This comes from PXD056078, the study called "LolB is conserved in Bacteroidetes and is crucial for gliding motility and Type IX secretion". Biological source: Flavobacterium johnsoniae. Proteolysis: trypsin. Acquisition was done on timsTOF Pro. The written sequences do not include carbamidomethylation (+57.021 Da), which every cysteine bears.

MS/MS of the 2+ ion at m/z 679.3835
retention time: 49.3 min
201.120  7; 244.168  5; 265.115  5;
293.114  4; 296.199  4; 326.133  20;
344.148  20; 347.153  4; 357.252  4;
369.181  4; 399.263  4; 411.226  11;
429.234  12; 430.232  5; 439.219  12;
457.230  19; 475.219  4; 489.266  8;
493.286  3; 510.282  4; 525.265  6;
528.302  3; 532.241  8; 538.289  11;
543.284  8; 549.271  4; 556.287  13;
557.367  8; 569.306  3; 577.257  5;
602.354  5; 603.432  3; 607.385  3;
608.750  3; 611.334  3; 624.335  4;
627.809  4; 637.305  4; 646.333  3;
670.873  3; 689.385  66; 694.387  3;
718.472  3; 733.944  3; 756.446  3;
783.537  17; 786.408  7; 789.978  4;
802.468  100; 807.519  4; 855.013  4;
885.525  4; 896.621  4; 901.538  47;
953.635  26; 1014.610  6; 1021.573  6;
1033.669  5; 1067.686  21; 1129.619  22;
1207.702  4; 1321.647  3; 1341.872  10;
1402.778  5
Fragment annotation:
| m/z | ion |
|---|---|
| 489.266 | y4 |
| 602.354 | y5 |
| 689.385 | y6 |
| 802.468 | y7 |
| 901.538 | y8 |
| 1014.610 | y9 |
| 344.148 | b3 |
| 457.230 | b4 |
| 556.287 | b5 |
| 326.133 | b3-H2O |
| 439.219 | b4-H2O |
| 538.289 | b5-H2O |
| 201.120 | a2 |
| 429.234 | a4 |
| 528.302 | a5 |
| 670.873 | p-NH3++ |
Suggested sequence: EVDLVISLNDLK (confident, 99%)
Calculated monoisotopic mass: 1356.7500 Da
Error: +1.8 ppm
Cleavages seen: 6 of 11
Source protein: SSD domain-containing protein (SAMN05444388_111102, A0A1M5TET7)
Observed mass: 1356.752 Da